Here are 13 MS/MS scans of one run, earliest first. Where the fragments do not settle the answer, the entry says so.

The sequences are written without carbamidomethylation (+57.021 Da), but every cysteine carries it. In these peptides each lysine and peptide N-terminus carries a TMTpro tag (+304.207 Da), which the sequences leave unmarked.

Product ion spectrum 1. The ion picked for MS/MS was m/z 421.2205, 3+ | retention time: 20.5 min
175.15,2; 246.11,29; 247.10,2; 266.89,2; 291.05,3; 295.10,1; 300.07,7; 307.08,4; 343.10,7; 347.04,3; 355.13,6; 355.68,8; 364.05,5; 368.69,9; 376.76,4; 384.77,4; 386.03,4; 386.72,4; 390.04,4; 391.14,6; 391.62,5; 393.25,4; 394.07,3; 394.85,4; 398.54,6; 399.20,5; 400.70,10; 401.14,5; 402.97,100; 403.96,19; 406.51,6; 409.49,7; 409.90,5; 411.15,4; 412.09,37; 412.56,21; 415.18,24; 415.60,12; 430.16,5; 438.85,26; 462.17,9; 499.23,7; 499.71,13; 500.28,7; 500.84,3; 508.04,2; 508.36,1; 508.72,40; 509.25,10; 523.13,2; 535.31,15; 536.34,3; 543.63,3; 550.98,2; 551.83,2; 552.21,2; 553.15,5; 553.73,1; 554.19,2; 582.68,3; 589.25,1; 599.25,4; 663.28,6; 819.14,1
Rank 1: TEQHTDAR 75%
Assigned peaks: 246.11 is y2; 400.70 is b4^2+; 415.18 is precursor-18^3+; 462.17 is y4; 499.71 is b6-18^2+; 508.72 is b6^2+; 535.31 is b2; 536.34 is b2 isotope; 599.25 is y5; 663.28 is b3

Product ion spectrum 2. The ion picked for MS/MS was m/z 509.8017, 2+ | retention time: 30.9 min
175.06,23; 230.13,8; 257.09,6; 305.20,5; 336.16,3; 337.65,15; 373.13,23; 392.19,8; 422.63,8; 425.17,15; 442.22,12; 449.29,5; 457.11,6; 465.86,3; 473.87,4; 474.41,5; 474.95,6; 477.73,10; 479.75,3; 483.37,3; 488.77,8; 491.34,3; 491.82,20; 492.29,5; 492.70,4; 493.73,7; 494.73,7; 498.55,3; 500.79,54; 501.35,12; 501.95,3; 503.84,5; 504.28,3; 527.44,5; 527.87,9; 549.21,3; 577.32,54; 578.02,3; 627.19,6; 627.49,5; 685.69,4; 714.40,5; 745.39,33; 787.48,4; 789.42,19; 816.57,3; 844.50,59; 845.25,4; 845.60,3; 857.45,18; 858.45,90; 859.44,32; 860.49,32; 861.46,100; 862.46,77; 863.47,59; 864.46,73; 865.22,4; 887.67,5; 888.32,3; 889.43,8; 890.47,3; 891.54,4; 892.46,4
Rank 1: SGQPAVR 60%
Assigned peaks: 175.06 is y1; 257.09 is y2-17; 392.19 is b1; 425.17 is y4-17; 442.22 is y4; 449.29 is b2; 500.79 is precursor-18^2+; 549.21 is a3; 577.32 is b3; 745.39 is b5; 844.50 is b6

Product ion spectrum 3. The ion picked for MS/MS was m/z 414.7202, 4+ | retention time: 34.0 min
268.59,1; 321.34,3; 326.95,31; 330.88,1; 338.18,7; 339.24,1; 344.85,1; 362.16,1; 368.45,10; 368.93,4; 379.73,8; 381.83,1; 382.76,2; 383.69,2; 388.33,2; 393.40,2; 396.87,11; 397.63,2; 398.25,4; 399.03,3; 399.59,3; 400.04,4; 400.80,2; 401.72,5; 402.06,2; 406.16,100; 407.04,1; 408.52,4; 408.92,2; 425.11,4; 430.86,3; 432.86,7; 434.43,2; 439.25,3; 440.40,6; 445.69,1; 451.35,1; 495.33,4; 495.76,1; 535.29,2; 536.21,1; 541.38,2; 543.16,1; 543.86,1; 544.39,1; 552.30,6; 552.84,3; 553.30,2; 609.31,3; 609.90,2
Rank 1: HRYEVNNTYR 70%
Assigned peaks: 338.18 is y2; 368.45 is b6^3+; 439.25 is y3; 535.29 is y4-18; 536.21 is y4-18 isotope

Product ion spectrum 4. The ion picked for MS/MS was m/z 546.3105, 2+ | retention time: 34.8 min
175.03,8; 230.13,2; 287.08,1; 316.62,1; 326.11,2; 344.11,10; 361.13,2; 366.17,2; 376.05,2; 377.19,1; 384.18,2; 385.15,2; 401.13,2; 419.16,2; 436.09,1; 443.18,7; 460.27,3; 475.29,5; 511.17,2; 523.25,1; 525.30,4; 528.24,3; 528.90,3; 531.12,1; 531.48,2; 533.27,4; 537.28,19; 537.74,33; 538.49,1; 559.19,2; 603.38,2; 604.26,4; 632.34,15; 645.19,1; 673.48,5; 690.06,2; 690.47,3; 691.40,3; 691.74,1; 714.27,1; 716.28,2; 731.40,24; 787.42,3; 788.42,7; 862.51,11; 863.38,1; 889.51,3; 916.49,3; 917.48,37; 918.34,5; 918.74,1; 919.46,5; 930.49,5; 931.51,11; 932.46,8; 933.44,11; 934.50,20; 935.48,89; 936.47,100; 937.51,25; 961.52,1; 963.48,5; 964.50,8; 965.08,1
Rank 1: NNVVGER 90%
Calculated monoisotopic mass: 1090.6056 Da | Mass error: +0.8 ppm | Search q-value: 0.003 | Taxon: Streptomyces formicae
Assigned peaks: 175.03 is y1; 344.11 is y3-17; 361.13 is y3; 419.16 is b1; 443.18 is y4-17; 460.27 is y4; 533.27 is b2; 537.74 is precursor-18^2+; 559.19 is y5; 604.26 is a3; 632.34 is b3; 673.48 is y6; 731.40 is b4; 788.42 is b5; 889.51 is a6; 917.48 is b6; 918.34 is b6 isotope

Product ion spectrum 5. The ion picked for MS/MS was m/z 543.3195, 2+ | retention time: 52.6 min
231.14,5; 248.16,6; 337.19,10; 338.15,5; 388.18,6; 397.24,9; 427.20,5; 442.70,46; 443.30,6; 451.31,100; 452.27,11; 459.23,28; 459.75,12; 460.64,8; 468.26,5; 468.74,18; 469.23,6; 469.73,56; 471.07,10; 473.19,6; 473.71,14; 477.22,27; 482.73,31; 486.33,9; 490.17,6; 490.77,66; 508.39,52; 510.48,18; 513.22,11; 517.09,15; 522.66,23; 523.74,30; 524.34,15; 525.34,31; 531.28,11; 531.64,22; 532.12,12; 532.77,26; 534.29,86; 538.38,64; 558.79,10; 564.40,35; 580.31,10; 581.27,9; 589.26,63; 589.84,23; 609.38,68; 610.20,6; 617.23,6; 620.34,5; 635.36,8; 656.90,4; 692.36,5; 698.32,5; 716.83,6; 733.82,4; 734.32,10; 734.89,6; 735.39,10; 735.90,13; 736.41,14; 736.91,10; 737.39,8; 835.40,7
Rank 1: not identified

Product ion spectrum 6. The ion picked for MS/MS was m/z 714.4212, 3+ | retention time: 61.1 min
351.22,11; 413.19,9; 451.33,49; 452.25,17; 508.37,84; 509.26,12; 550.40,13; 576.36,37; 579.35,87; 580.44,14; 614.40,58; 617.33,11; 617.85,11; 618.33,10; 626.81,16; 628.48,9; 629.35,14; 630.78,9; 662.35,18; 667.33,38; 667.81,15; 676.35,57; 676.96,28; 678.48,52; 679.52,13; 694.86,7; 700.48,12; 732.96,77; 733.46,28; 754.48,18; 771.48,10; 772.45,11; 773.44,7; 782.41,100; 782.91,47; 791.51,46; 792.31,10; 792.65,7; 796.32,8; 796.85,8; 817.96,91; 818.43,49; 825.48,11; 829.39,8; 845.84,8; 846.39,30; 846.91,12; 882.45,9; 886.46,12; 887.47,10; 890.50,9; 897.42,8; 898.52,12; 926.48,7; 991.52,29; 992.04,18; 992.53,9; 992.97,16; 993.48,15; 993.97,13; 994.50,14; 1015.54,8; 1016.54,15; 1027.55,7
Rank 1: not identified

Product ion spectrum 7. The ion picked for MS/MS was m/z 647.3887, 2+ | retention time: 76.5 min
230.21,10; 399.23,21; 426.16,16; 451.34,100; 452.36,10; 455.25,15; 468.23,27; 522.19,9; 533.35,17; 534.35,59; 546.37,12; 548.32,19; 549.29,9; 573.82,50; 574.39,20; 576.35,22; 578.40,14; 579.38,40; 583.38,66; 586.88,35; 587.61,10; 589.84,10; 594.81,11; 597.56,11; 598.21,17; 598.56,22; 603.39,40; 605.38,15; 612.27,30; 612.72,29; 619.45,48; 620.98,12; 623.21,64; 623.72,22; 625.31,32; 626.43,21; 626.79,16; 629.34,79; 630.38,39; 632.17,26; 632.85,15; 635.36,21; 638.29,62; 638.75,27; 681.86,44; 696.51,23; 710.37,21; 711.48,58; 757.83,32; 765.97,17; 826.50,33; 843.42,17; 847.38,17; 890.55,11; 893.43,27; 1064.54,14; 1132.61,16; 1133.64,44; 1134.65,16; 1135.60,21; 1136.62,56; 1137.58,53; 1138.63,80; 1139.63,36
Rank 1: unidentified

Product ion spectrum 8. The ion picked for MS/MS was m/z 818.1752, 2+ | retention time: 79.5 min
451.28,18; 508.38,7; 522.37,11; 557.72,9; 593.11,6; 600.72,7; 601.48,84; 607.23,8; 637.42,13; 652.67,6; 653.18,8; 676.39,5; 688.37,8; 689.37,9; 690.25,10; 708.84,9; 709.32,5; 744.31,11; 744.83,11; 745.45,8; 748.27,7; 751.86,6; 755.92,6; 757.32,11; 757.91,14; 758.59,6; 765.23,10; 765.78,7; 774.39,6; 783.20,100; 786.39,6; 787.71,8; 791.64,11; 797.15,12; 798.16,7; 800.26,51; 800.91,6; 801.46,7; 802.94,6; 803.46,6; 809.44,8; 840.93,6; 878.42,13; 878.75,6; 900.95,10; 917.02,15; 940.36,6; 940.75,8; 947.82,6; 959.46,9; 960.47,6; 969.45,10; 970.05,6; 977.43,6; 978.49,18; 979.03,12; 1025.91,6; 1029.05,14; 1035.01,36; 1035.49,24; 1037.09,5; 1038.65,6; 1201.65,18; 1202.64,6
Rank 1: no reliable match

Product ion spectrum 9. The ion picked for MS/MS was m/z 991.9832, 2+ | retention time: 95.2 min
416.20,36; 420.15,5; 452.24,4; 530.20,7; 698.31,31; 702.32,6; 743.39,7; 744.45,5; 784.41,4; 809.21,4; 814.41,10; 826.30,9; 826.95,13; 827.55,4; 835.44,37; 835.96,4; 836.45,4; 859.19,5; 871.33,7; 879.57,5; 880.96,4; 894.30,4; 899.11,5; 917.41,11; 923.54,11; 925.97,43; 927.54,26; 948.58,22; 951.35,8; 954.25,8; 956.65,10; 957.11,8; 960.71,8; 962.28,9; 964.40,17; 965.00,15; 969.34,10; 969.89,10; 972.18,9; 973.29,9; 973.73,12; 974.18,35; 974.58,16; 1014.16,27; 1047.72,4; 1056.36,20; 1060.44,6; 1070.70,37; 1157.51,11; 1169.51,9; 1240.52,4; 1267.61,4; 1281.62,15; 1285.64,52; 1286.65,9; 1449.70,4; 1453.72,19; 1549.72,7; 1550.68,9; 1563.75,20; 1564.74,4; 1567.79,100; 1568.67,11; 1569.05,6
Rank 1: no reliable match

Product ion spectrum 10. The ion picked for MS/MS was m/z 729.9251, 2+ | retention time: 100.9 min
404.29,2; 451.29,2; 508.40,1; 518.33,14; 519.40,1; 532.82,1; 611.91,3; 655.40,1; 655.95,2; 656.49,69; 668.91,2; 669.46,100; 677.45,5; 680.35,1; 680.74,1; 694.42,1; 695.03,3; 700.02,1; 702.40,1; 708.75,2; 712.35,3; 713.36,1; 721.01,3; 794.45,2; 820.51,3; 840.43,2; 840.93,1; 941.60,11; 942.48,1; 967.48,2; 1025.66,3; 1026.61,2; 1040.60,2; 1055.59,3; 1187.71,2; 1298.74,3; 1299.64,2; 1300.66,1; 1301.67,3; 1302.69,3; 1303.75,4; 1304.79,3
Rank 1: no reliable match

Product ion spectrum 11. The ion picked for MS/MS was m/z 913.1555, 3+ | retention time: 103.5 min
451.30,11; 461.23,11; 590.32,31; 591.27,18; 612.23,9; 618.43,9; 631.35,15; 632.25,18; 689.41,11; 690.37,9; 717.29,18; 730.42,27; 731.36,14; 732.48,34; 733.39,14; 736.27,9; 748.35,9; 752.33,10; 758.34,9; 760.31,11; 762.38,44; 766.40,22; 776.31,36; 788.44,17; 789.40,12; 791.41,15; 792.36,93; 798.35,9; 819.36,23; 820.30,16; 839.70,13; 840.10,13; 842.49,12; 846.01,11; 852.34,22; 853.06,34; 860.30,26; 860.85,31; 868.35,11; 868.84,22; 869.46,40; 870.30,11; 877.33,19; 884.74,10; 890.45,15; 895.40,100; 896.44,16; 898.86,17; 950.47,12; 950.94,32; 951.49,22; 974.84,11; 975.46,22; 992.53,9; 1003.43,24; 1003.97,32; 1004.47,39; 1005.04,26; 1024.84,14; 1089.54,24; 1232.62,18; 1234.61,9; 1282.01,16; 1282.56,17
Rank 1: unassigned

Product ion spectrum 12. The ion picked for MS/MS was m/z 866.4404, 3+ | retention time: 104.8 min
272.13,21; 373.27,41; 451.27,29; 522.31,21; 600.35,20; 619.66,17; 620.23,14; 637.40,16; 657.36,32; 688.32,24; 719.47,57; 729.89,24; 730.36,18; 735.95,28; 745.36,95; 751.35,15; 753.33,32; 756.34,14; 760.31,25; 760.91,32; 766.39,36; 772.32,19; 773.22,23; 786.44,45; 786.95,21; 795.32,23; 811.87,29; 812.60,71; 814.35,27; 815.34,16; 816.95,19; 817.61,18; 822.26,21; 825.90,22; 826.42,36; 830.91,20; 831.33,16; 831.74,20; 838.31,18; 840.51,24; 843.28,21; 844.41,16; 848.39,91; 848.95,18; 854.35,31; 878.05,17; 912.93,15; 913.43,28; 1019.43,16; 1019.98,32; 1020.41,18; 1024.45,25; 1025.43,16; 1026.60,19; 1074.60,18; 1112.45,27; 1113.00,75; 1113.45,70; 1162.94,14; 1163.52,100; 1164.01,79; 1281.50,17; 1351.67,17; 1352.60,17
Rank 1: unidentified

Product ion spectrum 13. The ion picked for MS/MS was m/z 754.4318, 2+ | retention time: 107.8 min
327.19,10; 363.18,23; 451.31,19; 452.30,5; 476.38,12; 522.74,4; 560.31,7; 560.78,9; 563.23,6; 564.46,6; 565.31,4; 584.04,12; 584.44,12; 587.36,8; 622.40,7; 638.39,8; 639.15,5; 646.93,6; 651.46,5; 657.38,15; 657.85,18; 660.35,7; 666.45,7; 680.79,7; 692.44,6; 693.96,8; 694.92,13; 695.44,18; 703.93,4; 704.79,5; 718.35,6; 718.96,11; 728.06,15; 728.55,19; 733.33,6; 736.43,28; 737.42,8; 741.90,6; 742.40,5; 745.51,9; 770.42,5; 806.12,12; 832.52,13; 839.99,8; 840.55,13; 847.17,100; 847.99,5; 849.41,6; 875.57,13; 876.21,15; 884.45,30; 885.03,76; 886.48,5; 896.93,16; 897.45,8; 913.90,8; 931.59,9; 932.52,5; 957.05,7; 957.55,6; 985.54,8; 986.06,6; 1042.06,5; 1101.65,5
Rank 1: unassigned

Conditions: Sampled organism(s): Streptomyces formicae. Sample details: material: whole-cell biomass; medium: SFM agar; time: 5 days growth. Enzyme: trypsin. Note that the data were acquired on Orbitrap Eclipse with CID fragmentation. Fragment masses are of low resolution, good to about 0.5 m/z.